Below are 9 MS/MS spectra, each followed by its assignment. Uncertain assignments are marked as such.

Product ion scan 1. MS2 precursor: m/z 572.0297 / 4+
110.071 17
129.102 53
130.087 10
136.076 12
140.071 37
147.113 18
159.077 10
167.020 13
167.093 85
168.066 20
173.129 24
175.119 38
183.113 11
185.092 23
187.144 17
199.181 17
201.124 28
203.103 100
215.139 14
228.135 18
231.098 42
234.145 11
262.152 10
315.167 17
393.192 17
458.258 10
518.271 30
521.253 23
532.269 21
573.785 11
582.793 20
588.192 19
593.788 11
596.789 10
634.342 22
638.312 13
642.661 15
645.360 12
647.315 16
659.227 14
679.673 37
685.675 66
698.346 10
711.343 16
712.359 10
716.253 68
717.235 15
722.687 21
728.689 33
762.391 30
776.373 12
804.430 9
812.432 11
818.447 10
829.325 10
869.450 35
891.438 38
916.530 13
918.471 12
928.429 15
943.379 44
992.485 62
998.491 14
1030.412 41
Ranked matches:
* TEELNREVAGH[+57.0215]TEQLQMSR (toss-up, 50%)
* TEELNRE[+57.0215]VAGHTEQLQMSR (long shot, 5%)
* TEE[+57.0215]LNREVAGHTEQLQMSR (long shot, 5%)
These differ only in where the modification sits.
Annotation, assuming the first: 110.071 imm(H) | 175.119 y1 | 203.103 a2 | 228.135 internal VAG | 231.098 b2 | 262.152 y2 | 393.192 y3 | 521.253 y4 | 593.788 y9^2 | 634.342 y5 | 638.312 b11-18^2 | 642.661 y16^3 | 647.315 b11^2 | 685.675 y17^3 | 698.346 y12-18^2 | 728.689 y18^3 | 762.391 y6 | 891.438 y7 | 992.485 y8

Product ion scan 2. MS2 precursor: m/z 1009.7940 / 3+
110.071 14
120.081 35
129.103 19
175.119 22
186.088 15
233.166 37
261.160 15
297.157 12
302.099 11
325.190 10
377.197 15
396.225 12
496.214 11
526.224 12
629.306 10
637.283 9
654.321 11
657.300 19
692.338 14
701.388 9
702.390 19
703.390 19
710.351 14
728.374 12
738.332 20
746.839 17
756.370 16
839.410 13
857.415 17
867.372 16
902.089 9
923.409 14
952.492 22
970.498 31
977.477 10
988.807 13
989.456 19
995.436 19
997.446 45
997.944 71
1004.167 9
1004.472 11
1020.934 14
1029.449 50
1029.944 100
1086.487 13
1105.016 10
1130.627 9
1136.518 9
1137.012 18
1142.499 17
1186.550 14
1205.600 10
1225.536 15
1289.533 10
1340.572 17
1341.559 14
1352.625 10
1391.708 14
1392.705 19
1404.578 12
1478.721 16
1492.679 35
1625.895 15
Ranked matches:
* FLSN[+0.9840]GHVTIPGQQDKDM[+15.9949]FQETMEAMR (near certain, 99%)
Mods: deamidation on N4 and oxidation on M17 | Order not shown by the fragments: F1-L2, S3-H6, P10-K15, M22-E23, A24-M25
Annotation: 110.071 imm(H) | 120.081 imm(F) | 175.119 y1 | 186.088 internal GQ | 233.166 a2 | 261.160 b2 | 377.197 y3 | 396.225 internal IPGQ | 526.224 internal PGQQD | 629.306 a6 | 637.283 y5 | 654.321 internal PGQQDK | 657.300 b6 | 728.374 a7 | 738.332 y6 | 756.370 b7 | 839.410 b8-18 | 857.415 b8 | 867.372 y7 | 952.492 b9-18 | 970.498 b9 | 995.436 y8 | 997.446 y17-64^2 | 997.944 y17-64^2 M+1 | 1020.934 y17-17^2 | 1029.449 y17^2 | 1029.944 y17^2 M+1 | 1136.518 y19^2 | 1137.012 b20-17^2 | 1142.499 y9 | 1225.536 y10-64 | 1289.533 y10 | 1340.572 y11-64 | 1352.625 b24-18^2 | 1404.578 y11

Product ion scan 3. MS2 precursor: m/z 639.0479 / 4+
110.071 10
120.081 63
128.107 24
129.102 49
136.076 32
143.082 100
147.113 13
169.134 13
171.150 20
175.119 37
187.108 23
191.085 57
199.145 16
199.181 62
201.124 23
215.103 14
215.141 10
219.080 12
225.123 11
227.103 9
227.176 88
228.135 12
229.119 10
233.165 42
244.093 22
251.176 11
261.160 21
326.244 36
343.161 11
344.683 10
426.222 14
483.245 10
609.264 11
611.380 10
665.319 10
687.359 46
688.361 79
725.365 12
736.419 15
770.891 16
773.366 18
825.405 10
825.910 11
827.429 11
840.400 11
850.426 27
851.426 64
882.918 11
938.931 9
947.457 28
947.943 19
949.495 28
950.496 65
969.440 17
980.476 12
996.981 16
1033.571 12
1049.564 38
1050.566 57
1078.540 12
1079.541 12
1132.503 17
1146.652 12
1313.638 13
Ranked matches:
* SMQDVVEDFKNKYEDEINH[+57.0215]R (toss-up, 45%)
* SMQDVVEDFKNKYEDE[+57.0215]INHR (long shot, 20%)
These differ only in where the modification sits.
Annotation, assuming the first: 110.071 imm(H) | 120.081 imm(F) | 136.076 imm(Y) | 175.119 y1 | 191.085 a2 | 219.080 b2 | 343.161 internal QDV | 483.245 y3 | 725.365 y5 | 825.405 y12^2 | 825.910 y12^2 M+1 | 840.400 y6 | 882.918 y13^2 | 938.931 y14-17^2 | 947.457 y14^2 | 969.440 y7 | 996.981 y15^2 | 1132.503 y8

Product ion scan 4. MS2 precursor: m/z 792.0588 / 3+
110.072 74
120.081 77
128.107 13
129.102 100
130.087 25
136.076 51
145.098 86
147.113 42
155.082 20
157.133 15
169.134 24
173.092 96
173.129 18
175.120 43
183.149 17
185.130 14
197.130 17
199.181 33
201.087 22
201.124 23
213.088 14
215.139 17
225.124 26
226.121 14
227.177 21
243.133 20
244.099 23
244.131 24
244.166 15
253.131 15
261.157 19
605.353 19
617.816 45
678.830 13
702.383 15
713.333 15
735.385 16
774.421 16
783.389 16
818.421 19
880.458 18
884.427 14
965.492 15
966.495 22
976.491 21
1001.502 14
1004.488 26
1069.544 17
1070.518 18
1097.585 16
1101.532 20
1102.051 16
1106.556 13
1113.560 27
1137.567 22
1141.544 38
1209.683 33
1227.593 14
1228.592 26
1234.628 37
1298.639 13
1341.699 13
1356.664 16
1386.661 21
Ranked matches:
* TAAENEFVTLKKDVDSAYMNK (likely, 80%)
* TAAENEFVTLKKDVDAAYM[+15.9949]NK (long shot, 10%)
More than one sequence is compatible with the scan.
Annotation, assuming the first: 120.081 imm(F) | 129.102 y1-18 | 130.087 y1-17 | 136.076 imm(Y) | 145.098 a2 | 147.113 y1 | 155.082 b2-18 | 173.092 b2 | 226.121 b3-18 | 244.131 b3 | 261.157 y2 | 713.333 y6 | 1001.502 y17^2 | 1101.532 y19^2 | 1298.639 y11

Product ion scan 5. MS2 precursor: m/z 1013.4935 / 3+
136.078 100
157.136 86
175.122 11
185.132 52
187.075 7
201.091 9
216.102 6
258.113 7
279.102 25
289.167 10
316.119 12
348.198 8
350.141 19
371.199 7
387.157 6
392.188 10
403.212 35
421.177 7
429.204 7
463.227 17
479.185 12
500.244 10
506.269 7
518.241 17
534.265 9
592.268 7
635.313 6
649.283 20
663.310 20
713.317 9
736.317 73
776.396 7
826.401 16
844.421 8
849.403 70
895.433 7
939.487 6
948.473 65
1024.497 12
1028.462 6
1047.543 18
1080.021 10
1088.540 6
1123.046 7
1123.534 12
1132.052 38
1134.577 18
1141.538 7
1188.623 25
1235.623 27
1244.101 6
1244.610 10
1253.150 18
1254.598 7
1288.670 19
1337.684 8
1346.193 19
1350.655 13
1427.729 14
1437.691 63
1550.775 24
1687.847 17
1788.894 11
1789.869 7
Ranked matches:
* LDNYSTQELGKTIVYLDGSSQSC[+57.0215]RFR picked at isotope +1 (toss-up, 40%)
* LDN[+0.9840]YSTQELGKTIVYLDGSSQSC[+57.0215]RFR (long shot, 5%)
The 1 Da shift has two readings: isotope or deamidation.
Annotation, assuming the first: 136.078 imm(Y) | 175.122 y1 | 844.421 y14^2 | 1350.655 b12 | 1687.847 y14 | 1788.894 y15

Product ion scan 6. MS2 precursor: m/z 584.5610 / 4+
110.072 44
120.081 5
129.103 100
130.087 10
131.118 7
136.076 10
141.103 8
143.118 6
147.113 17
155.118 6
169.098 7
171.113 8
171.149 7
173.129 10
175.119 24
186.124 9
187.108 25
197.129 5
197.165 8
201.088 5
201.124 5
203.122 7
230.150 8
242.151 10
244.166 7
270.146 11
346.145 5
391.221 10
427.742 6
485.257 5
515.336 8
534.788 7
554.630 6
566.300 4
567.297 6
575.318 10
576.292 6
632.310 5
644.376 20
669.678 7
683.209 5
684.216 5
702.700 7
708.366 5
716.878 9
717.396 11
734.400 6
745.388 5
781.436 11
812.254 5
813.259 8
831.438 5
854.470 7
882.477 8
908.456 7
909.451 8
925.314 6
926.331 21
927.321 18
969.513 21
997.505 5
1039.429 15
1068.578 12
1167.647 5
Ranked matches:
* TKVMDVH[+57.0215]DGKVVSTHEQVLR (long shot, 35%)
* TK[+57.0215]VMDVHDGKVVSTHEQVLR (long shot, 30%)
These differ only in where the modification sits.
Annotation, assuming the first: 110.072 imm(H) | 175.119 y1 | 230.150 b2 | 346.145 internal VMD | 391.221 y6^2 | 485.257 y8^2 | 515.336 y4 | 534.788 y9^2 | 554.630 y14^3 | 575.318 y10-18^2 | 644.376 y5 | 669.678 y17^3 | 702.700 y18^3 | 734.400 y13^2 | 745.388 y19^3 | 781.436 y6 | 831.438 y14^2 | 882.477 y7 | 969.513 y8 | 1068.578 y9 | 1167.647 y10

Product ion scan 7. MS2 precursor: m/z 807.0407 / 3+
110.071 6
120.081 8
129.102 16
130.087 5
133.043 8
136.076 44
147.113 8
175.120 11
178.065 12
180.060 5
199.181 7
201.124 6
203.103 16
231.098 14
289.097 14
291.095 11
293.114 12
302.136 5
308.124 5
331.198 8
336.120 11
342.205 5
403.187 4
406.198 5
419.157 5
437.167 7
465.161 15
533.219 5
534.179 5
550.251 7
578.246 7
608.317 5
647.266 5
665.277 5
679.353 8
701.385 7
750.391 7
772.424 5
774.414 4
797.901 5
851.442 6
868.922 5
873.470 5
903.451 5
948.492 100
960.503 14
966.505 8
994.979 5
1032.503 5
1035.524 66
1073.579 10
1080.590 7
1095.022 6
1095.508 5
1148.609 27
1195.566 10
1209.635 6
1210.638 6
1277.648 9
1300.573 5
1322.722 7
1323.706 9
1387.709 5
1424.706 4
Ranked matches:
* TEAESWYQTKYEELQ[+0.9840]QTAGR (toss-up, 50%)
* TEAESWYQTKYEELQQ[+0.9840]TAGR (toss-up, 40%)
These differ only in where the modification sits.
Annotation, assuming the first: 136.076 imm(Y) | 175.120 y1 | 203.103 a2 | 231.098 b2 | 302.136 b3 | 774.414 y7 | 903.451 y8 | 994.979 y16^2 | 1032.503 y9 | 1095.022 y18^2 | 1195.566 y10 | 1424.706 y12

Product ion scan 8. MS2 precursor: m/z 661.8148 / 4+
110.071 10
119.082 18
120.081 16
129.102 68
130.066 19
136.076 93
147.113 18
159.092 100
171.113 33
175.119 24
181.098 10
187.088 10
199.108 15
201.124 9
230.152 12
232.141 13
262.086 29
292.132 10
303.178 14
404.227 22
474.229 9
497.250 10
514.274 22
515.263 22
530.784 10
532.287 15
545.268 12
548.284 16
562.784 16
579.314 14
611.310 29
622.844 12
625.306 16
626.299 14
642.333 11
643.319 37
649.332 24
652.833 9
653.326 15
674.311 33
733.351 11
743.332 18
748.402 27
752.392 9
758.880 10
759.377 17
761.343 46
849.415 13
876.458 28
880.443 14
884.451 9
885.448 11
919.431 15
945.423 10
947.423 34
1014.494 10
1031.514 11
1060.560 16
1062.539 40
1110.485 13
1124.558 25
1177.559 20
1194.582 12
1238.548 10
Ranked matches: no confident match

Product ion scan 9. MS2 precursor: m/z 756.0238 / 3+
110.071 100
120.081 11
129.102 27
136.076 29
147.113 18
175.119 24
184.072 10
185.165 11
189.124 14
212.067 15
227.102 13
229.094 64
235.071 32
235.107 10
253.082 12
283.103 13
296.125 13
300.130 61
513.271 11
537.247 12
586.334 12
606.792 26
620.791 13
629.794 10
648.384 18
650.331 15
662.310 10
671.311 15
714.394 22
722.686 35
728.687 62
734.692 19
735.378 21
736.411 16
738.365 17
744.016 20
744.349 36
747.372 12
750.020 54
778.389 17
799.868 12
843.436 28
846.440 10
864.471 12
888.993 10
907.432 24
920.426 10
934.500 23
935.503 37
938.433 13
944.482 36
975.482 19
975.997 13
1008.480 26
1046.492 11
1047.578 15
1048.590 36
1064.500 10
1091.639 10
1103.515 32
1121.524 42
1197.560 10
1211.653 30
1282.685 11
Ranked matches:
* TEELNREVAGHTEQLQM[+15.9949]SR, carrying a sodium ion in place of a proton (+21.982 Da) at an undetermined site (very likely, 90%)
Annotation: 110.071 imm(H) | 175.119 y1 | 235.071 b2-18 | 253.082 b2 | 537.247 y4 | 586.334 y5-64 | 620.791 b11-18^2 | 629.794 b11^2 | 650.331 y5 | 671.311 b12-18^2 | 714.394 y6-64 | 734.692 parent-64^3 | 750.020 parent-18^3 | 778.389 y6 | 799.868 b14-18^2 | 843.436 y7-64 | 907.432 y7 | 944.482 y8-64 | 1008.480 y8 | 1064.500 b9 | 1103.515 b10-18 | 1121.524 b10

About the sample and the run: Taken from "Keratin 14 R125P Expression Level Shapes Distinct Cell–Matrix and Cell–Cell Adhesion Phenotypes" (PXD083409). Organism: Homo sapiens. Sample conditions: material: integrin adhesion complexes from keratinocytes; time: 72 h culture; extract: DTBP-crosslinked integrin adhesion complex isolation, in-gel trypsin digestion. Proteins were subjected to digestion with trypsin. MS instrument: Q Exactive HF.